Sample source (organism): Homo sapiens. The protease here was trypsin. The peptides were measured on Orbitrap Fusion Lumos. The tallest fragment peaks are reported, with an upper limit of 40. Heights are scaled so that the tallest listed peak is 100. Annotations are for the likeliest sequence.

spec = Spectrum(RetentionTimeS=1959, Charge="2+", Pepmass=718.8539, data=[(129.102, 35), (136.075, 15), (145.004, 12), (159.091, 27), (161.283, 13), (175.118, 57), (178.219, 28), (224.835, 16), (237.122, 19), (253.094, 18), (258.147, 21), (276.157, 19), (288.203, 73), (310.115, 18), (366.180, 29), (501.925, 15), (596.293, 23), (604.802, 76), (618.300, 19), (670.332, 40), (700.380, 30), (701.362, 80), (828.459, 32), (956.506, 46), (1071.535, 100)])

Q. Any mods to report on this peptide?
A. No, there is none to report.

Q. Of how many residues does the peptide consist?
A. 11 amino acid residues.

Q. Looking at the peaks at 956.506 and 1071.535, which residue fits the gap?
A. Here the gap is 115.029, a match for aspartate (D) with its residue mass of 115.027.

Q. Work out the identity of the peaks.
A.
  175.118 y1
  253.094 internal HD
  288.203 y2
  366.180 b3
  596.293 y9-NH3²⁺
  604.802 y9²⁺
  828.459 y6
  956.506 y7
  1071.535 y8

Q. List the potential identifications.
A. {"DLHDQFQHQLR": 0.99}

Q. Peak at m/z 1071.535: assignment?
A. What appears at m/z 1071.535 is y8, namely the last 8 residues (DQFQHQLR), charge 1+.

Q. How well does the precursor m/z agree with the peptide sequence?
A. The error is -1.7 ppm relative to the theoretical m/z of 718.8551.